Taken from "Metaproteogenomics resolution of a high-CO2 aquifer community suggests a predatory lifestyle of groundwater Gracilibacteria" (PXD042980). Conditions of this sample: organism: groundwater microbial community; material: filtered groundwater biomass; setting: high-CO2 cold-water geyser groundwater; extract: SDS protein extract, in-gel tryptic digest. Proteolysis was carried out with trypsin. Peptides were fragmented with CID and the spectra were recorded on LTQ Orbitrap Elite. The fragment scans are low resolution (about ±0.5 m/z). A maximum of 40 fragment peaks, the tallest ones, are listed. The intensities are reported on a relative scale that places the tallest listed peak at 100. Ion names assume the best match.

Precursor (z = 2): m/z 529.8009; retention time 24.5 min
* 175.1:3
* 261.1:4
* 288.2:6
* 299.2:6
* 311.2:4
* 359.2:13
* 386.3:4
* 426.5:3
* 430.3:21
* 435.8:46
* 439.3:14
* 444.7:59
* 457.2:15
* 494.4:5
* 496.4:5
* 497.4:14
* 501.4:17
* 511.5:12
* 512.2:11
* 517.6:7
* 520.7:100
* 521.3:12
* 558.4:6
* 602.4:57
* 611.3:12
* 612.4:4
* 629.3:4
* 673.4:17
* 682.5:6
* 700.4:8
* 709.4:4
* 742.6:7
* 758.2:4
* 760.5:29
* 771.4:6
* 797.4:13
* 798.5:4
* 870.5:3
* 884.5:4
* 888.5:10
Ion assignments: 175.1 y1, 288.2 y2, 359.2 y3, 430.3 y4, 501.4 y5, 602.4 y6, 673.4 y7, 760.5 y8, 888.5 y9, 444.7 y9^2, 494.4 y10^2, 299.2 b3, 386.3 b4, 457.2 b5, 558.4 b6, 629.3 b7, 700.4 b8, 771.4 b9, 884.5 b10, 742.6 y8-H2O, 870.5 y9-H2O, 435.8 y9-H2O^2, 439.3 b5-H2O, 611.3 b7-H2O, 520.7 p-H2O^2
Candidate: AVQSATAAALR (secure)
Modified residues: none; Theoretical neutral mass: 1057.5880 Da; Precursor mass error: -0.7 ppm; Share of listed intensity explained: 81%; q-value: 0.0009; Observed mass: 1057.587 Da